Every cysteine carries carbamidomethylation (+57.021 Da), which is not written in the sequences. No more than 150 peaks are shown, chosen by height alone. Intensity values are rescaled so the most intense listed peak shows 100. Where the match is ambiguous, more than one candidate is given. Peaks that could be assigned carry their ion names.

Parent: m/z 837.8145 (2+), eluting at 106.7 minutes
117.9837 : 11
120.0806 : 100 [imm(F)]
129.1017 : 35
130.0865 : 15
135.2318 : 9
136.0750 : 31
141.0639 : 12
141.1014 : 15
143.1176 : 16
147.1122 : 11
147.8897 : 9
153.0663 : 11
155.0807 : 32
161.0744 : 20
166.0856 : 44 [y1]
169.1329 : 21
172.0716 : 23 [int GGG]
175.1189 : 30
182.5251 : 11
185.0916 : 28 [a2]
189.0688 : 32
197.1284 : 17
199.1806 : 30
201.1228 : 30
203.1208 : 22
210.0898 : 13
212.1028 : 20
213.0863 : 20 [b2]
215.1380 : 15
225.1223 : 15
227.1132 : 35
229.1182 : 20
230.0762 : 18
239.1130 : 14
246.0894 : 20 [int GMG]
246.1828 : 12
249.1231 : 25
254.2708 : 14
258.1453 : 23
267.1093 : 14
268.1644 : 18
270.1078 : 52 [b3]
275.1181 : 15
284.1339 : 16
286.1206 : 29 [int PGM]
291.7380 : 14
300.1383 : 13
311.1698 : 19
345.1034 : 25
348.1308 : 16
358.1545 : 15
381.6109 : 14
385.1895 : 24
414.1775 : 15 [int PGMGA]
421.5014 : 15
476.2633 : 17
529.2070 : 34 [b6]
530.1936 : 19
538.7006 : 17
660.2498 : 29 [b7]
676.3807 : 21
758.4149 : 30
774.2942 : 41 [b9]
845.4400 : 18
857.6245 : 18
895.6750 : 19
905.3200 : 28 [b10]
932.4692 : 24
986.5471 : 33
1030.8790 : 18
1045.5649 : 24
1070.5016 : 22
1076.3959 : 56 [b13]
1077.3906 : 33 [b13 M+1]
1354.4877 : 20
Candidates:
1) DPGMGAMGGMGGGMGGGMF (0.90)
Modified residues: none
Chemical formula: C66H103N19O22S5
Error: +0.9 ppm
Cleavages seen: 8 of 18
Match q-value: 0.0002
Species: Homo sapiens
Precursor neutral mass: 1673.614 Da
Residues the ladder does not order: D1-P2, M4-A6, M14-M18

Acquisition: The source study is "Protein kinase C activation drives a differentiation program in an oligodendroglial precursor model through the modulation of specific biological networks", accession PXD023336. Organism of origin: Homo sapiens. Sample details: strain: MO3.13 oligodendroglial cell line; material: cells; treatment: untreated control; medium: DMEM high glucose with 10% FBS. For digestion, trypsin was used. Instrument: Q Exactive, HCD.